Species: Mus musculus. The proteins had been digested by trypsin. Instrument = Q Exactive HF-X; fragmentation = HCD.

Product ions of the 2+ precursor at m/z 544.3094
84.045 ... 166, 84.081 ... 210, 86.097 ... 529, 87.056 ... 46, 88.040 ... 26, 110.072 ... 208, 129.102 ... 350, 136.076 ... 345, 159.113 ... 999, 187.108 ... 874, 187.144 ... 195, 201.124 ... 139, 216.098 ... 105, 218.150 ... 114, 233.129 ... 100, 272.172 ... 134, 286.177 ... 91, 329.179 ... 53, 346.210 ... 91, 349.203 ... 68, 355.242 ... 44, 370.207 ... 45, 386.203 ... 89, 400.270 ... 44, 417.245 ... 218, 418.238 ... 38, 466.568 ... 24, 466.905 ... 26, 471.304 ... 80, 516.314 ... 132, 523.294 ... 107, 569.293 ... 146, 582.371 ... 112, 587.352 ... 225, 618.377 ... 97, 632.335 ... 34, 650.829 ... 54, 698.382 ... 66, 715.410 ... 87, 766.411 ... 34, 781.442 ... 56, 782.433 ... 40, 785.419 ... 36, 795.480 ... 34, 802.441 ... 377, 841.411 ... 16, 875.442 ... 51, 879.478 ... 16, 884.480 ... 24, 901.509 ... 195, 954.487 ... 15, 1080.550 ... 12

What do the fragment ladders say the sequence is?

The neutral mass calculated from the precursor m/z 544.3094 and charge 2+ is 1086.604 Da.

y series from the C-terminal end, starting value H2O + H+ (19.018):
y2 218.150: +199.132 = a gap that fits A + K (order open)
y3 346.210: +128.060 = Q
y4 417.245: +71.035 = A
y5 516.314: +99.069 = V
y6 587.352: +71.038 = A
y7 715.410: +128.058 = Q
y8 802.441: +87.031 = S
y9 901.509: +99.068 = V
Mass difference, last y ion to MH+: 186.10 = a gap that fits S + V (order open)

b series, read from the N-terminus, beginning at a proton (1.007):
b2 187.108: +186.101 = a gap that fits S + V (order open)
b3 286.177: +99.069 = V

The steps fix (186.101 Da)VSQAVAQ(199.132 Da), where a mass stands for residues that they leave open.

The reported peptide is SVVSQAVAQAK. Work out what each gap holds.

SV weighs 186.100, for the gap of 186.101.
AK weighs 199.132, for the gap of 199.132.
The peptide's calculated mass is 1086.603 Da.

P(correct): 0.99
What each peak is:
mz,ion
159.113,a2
187.108,b2
802.441,y8
129.102,y1-H2O
587.352,y6
417.245,y4
84.081,imm K-NH3
901.509,y9
84.045,imm Q-NH3
201.124,y2-NH3
516.314,y5
218.150,y2
216.098,internal SQ
346.210,y3
286.177,b3
386.203,internal VSQA
715.410,y7
698.382,y7-NH3
329.179,y3-NH3
370.207,internal QAVA
785.419,y8-NH3
884.480,y9-NH3